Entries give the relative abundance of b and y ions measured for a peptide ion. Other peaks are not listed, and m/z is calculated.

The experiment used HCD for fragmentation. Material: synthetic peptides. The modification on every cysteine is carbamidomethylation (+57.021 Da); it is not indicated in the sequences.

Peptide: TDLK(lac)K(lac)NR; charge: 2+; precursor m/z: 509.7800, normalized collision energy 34
[
175.119 ... 40.0 (y1+)
217.082 ... 37.2 (b2+)
289.162 ... 26.8 (y2+)
330.166 ... 8.3 (b3+)
345.201 ... 9.6 (y4++)
401.743 ... 17.0 (y5++)
459.256 ... 0.9 (y6++)
489.278 ... 92.9 (y3+)
530.282 ... 2.3 (b4+)
689.394 ... 100.0 (y4+)
730.398 ... 0.4 (b5+)
802.478 ... 74.9 (y5+)
917.505 ... 25.3 (y6+)
]

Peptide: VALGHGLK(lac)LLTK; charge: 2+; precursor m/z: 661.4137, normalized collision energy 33
[
147.113 ... 53.5 (y1+)
171.113 ... 68.8 (b2+)
248.160 ... 100.0 (y2+)
284.197 ... 8.4 (b3+)
341.218 ... 4.6 (b4+)
361.245 ... 30.4 (y3+)
424.753 ... 8.7 (b8++)
474.329 ... 20.5 (y4+)
478.277 ... 27.2 (b5+)
481.295 ... 3.8 (b9++)
491.308 ... 32.4 (y8++)
519.819 ... 18.1 (y9++)
535.299 ... 13.1 (b6+)
576.361 ... 13.3 (y10++)
588.361 ... 1.5 (b11++)
611.880 ... 7.0 (y11++)
648.383 ... 14.0 (b7+)
674.445 ... 17.1 (y5+)
787.529 ... 9.9 (y6+)
844.550 ... 64.8 (y7+)
848.499 ... 29.2 (b8+)
961.583 ... 23.5 (b9+)
981.609 ... 15.3 (y8+)
1038.631 ... 20.7 (y9+)
1074.667 ... 6.8 (b10+)
1151.715 ... 5.7 (y10+)
]

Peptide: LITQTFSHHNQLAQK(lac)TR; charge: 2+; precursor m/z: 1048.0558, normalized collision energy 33
[
175.119 ... 29.1 (y1+)
227.175 ... 22.8 (b2+)
276.167 ... 8.3 (y2+)
328.223 ... 7.9 (b3+)
456.282 ... 3.6 (b4+)
476.283 ... 12.2 (y3+)
557.329 ... 5.5 (b5+)
584.315 ... 15.3 (y9++)
604.341 ... 18.3 (y4+)
652.845 ... 19.6 (y10++)
675.378 ... 27.9 (y5+)
696.361 ... 7.9 (y11++)
704.398 ... 4.2 (b6+)
769.895 ... 14.1 (y12++)
788.462 ... 22.6 (y6+)
820.419 ... 12.9 (y13++)
884.448 ... 7.7 (y14++)
910.476 ... 12.5 (b15++)
916.521 ... 26.2 (y7+)
928.489 ... 6.7 (b8+)
934.972 ... 48.7 (y15++)
991.514 ... 5.1 (y16++)
1030.564 ... 61.8 (y8+)
1065.548 ... 8.1 (b9+)
1167.623 ... 100.0 (y9+)
1179.591 ... 8.7 (b10+)
1304.682 ... 42.8 (y10+)
1307.649 ... 5.1 (b11+)
1391.714 ... 39.1 (y11+)
1420.733 ... 8.0 (b12+)
1491.770 ... 5.9 (b13+)
1538.782 ... 31.5 (y12+)
1619.829 ... 5.0 (b14+)
1639.830 ... 21.1 (y13+)
]

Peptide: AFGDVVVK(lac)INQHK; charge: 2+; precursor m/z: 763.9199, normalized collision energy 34
[
147.113 ... 36.8 (y1+)
219.113 ... 34.9 (b2+)
276.134 ... 18.9 (b3+)
391.161 ... 33.2 (b4+)
490.230 ... 20.8 (b5+)
526.273 ... 24.8 (y4+)
589.298 ... 20.5 (b6+)
639.357 ... 34.0 (y5+)
839.473 ... 44.4 (y6+)
938.542 ... 100.0 (y7+)
1037.610 ... 71.6 (y8+)
1308.727 ... 14.9 (y11+)
]

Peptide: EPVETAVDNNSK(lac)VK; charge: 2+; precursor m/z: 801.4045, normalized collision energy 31
[
147.113 ... 65.7 (y1+)
227.103 ... 32.0 (b2+)
246.181 ... 7.0 (y2+)
326.171 ... 20.8 (b3+)
446.297 ... 13.1 (y3+)
455.214 ... 8.4 (b4+)
488.259 ... 4.4 (y8++)
533.329 ... 25.5 (y4+)
556.261 ... 9.9 (b5+)
627.298 ... 8.1 (b6+)
647.372 ... 11.6 (y5+)
688.357 ... 13.4 (y12++)
726.367 ... 3.0 (b7+)
728.352 ... 4.5 (b13++)
761.415 ... 59.2 (y6+)
876.442 ... 80.5 (y7+)
955.437 ... 5.4 (b9+)
975.511 ... 100.0 (y8+)
1046.548 ... 52.9 (y9+)
1069.480 ... 1.5 (b10+)
1147.595 ... 49.1 (y10+)
1156.512 ... 5.4 (b11+)
1276.638 ... 40.6 (y11+)
1375.706 ... 14.8 (y12+)
]

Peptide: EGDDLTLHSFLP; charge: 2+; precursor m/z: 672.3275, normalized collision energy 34
[
116.071 ... 100.0 (y1+)
187.071 ... 2.4 (b2+)
229.155 ... 15.1 (y2+)
302.098 ... 1.5 (b3+)
417.125 ... 3.1 (b4+)
530.209 ... 1.7 (b5+)
600.314 ... 1.6 (y5+)
631.257 ... 2.4 (b6+)
744.341 ... 2.9 (b7+)
881.400 ... 18.2 (b8+)
968.432 ... 21.6 (b9+)
1115.500 ... 25.1 (b10+)
1228.584 ... 17.8 (b11+)
]

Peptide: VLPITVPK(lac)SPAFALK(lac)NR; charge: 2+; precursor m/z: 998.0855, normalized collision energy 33
[
175.119 ... 1.7 (y1+)
213.160 ... 3.4 (b2+)
289.162 ... 1.2 (y2+)
310.213 ... 3.9 (b3+)
423.297 ... 1.1 (b4+)
489.278 ... 1.3 (y3+)
524.344 ... 2.0 (b5+)
538.298 ... 0.4 (y9++)
602.362 ... 1.2 (y4+)
623.413 ... 1.0 (b6+)
673.399 ... 1.8 (y5+)
686.883 ... 8.5 (y11++)
736.417 ... 0.7 (y12++)
820.468 ... 1.6 (y6+)
891.505 ... 0.5 (y7+)
988.557 ... 12.6 (y8+)
1075.589 ... 11.0 (y9+)
1275.706 ... 3.1 (y10+)
1372.758 ... 100.0 (y11+)
1471.827 ... 8.1 (y12+)
1572.874 ... 8.7 (y13+)
1685.958 ... 1.3 (y14+)
1783.011 ... 1.7 (y15+)
]